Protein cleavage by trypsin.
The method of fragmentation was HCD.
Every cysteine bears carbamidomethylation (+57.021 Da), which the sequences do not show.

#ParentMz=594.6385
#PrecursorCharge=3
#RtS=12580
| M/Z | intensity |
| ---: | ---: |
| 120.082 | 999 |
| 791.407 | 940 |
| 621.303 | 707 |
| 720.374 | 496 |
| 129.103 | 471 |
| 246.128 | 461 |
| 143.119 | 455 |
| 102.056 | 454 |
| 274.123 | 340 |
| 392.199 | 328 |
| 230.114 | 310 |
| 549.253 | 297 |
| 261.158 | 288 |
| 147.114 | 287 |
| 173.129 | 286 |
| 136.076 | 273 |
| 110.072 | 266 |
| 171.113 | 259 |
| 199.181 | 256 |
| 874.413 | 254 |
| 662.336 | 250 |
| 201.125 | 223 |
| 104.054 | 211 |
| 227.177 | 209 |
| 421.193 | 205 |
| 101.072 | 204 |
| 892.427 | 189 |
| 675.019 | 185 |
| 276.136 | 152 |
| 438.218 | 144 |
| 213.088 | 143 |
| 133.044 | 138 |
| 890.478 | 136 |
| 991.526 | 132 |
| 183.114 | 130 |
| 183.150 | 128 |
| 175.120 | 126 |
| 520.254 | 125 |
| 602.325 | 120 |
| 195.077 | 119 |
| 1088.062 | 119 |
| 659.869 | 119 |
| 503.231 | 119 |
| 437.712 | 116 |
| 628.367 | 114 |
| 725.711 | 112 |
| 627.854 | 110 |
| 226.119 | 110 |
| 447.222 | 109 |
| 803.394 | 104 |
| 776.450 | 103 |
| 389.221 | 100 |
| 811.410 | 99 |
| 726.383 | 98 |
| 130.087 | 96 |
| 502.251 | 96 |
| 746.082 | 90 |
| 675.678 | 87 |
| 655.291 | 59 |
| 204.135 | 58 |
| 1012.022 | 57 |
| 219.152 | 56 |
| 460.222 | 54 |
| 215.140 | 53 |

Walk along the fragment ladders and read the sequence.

Precursor at m/z 594.6385 and 3+, hence neutral mass 1780.894 Da.

y series read C-terminus first; origin at water plus a proton (19.018):
y1 147.114: +128.096 = K
y2 261.158: +114.044 = N
y3 392.199: +131.041 = M
y4 520.254: +128.055 = Q
y5 621.303: +101.049 = T
y6 720.374: +99.071 = V
y7 791.407: +71.033 = A
y8 890.478: +99.071 = V
y9 991.526: +101.048 = T
Subtracting the last y ion from MH+: 790.37 = a stretch that the mass alone does not identify

b ladder (N-terminus first), start = proton (1.007):
b2 274.123: +273.116 = a gap that may be C(+57.02) + L/I, or S + W (this step gives no order)
b3 421.193: +147.070 = F
b4 549.253: +128.060 = Q
b5 662.336: +113.083 = L/I
b7 892.427: +230.091 = a gap that may be E + T, or M + V (this step gives no order)

From b 662.336, y 991.526 and the neutral mass: 129.05 = E

These singly charged ions give only part of the sequence: [273.116]FQLETVAVTQMNK. Leu and Ile weigh the same, so both are written L.

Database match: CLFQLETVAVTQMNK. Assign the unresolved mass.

273.116: C[Carbamidomethyl]L, 273.115 by calculation
The peptide's calculated mass is 1780.885 Da.

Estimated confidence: 0.99
Fragment ions:
Imm-Q: 101.07
Imm-E: 102.06
Imm-M: 104.05
Imm-F: 120.08
y1-H2O: 129.10
y1-NH3: 130.09
a1: 133.04
internal-VA-CO: 143.12
y1: 147.11
internal-VA: 171.11
internal-TV-CO: 173.13
internal-TV-H2O: 183.11
internal-TV: 201.13
internal-TQ: 230.11
a2: 246.13
y2: 261.16
b2: 274.12
internal-FQ: 276.14
internal-LFQ: 389.22
y3: 392.20
b3: 421.19
internal-VTQM: 460.22
y4-NH3: 503.23
y4: 520.25
b4: 549.25
y5: 621.30
b5: 662.34
y6: 720.37
y7: 791.41
b7-H2O: 874.41
y8: 890.48
b7: 892.43
y9: 991.53